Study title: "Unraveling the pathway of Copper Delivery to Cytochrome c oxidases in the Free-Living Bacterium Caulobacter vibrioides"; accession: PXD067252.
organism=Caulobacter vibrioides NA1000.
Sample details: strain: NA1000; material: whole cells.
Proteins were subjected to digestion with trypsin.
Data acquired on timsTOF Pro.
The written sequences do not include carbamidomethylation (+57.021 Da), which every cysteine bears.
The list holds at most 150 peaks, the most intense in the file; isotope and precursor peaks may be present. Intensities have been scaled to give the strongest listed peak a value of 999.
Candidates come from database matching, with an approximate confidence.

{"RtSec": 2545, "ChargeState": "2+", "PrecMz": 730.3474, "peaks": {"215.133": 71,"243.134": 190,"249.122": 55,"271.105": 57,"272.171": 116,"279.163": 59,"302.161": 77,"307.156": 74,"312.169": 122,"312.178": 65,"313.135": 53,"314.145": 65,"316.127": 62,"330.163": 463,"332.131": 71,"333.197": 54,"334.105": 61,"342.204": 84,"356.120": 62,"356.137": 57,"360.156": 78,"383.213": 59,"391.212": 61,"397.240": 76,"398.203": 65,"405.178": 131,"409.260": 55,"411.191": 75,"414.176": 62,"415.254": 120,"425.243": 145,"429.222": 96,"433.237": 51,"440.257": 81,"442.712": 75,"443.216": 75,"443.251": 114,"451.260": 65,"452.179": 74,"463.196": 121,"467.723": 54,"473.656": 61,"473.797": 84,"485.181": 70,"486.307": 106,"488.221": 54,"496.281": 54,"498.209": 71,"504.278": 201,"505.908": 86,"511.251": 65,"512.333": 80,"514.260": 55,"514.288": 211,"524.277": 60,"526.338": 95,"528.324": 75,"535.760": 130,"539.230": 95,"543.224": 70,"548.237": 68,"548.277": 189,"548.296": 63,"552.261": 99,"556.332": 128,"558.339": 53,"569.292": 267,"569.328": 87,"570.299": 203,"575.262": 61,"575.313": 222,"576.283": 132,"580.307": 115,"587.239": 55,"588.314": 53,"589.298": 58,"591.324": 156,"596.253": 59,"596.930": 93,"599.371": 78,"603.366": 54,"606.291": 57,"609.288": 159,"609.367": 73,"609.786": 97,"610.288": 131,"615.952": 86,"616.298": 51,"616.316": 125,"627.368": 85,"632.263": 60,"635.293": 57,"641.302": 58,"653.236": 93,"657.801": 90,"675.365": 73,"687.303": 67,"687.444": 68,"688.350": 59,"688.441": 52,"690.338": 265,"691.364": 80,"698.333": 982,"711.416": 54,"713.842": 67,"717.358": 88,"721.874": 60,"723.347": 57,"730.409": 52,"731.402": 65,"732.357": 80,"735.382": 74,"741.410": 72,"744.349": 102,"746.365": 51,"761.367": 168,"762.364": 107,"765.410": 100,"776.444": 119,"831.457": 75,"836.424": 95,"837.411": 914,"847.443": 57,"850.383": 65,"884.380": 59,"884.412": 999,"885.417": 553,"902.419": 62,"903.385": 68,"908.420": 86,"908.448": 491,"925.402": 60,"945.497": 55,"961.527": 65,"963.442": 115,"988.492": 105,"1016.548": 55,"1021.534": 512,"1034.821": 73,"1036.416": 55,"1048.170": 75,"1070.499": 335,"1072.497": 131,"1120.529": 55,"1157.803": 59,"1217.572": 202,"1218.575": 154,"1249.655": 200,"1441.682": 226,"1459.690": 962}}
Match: EIFWWEWAHR (prob. 0.99)
Theoretical neutral mass: 1458.6833 Da
Matched intensity: 32%
Observed mass: 1458.680 Da
Residues the ladder does not order: E1-I2, H9-R10
Explained peaks: 243.134 [b2+]; 312.178 [y2+]; 383.213 [y3+]; 442.712 [y6++]; 443.216 [y6++ 13C]; 535.760 [y7++]; 552.261 [y4-NH3+]; 569.292 [y4+]; 570.299 [y4+ 13C]; 576.283 [b4+]; 609.288 [y8++]; 609.786 [y8++ 13C]; 610.288 [y8++ 13C2]; 698.333 [y5+]; 744.349 [b5-H2O+]; 884.412 [y6+]; 885.417 [y6+ 13C]; 1070.499 [y7+]; 1217.572 [y8+]; 1218.575 [y8+ 13C]; 1459.690 [prec+]